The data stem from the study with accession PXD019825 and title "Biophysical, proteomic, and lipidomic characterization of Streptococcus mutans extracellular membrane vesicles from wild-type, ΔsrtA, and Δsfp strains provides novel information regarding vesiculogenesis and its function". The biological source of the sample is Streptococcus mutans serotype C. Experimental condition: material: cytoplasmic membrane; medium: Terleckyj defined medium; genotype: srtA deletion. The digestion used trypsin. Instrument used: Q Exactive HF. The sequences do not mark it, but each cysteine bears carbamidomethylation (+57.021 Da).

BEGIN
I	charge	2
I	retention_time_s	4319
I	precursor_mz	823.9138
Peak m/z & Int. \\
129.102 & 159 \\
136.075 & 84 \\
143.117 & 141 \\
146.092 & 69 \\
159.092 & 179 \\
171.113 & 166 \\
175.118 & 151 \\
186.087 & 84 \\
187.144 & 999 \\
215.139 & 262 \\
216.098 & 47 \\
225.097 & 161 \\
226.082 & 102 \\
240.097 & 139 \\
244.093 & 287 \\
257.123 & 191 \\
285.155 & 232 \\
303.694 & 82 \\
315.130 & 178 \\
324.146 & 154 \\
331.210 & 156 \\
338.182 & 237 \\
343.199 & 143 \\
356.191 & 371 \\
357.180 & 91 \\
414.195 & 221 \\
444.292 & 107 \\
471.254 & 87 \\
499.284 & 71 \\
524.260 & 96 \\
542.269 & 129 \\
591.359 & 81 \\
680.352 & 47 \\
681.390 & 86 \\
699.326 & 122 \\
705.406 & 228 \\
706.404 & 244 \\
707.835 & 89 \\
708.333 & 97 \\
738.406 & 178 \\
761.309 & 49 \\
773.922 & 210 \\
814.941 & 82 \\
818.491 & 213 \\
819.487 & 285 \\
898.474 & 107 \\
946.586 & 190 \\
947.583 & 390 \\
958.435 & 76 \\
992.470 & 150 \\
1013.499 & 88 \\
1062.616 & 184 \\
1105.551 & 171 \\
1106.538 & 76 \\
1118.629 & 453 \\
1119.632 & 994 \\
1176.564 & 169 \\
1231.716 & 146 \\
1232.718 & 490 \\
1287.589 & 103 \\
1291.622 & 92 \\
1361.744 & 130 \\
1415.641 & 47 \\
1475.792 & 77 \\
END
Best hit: TIQQYDKDIWHSL, 99%
PTMs: none
Chemical formula: C75H111N19O23
Precursor error: +1.8 ppm
Matched intensity: 32%
Backbone bonds with an ion: 8 of 12
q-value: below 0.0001
Taxon: Streptococcus mutans
Precursor neutral mass: 1645.813 Da
Stretches of unproven order: T1-I2, K7-D8, H11-L13
Peaks accounted for: 356.191 = y3 | 542.269 = y4 | 898.474 = y7 | 1013.499 = y8 | 1176.564 = y9 | 215.139 = b2 | 343.199 = b3 | 471.254 = b4 | 992.470 = b8 | 1105.551 = b9 | 1291.622 = b10 | 338.182 = y3-H2O | 524.260 = y4-H2O | 1287.589 = y10-NH3 | 1415.641 = y11-NH3 | 707.835 = y11-H2O²⁺ | 708.333 = y11-NH3²⁺ | 187.144 = a2 | 136.075 = imm Y | 159.092 = imm W
Probably co-isolated: VANELGDKINFLGVR [z=2] - 171.113 = b2 | 175.118 = y1 | 285.155 = b3 | 331.210 = y3 | 414.195 = b4 | 444.292 = y4 | 591.359 = y5 | 699.326 = b7 | 705.406 = y6 | 946.586 = y8 | 1118.629 = y10 | 1231.716 = y11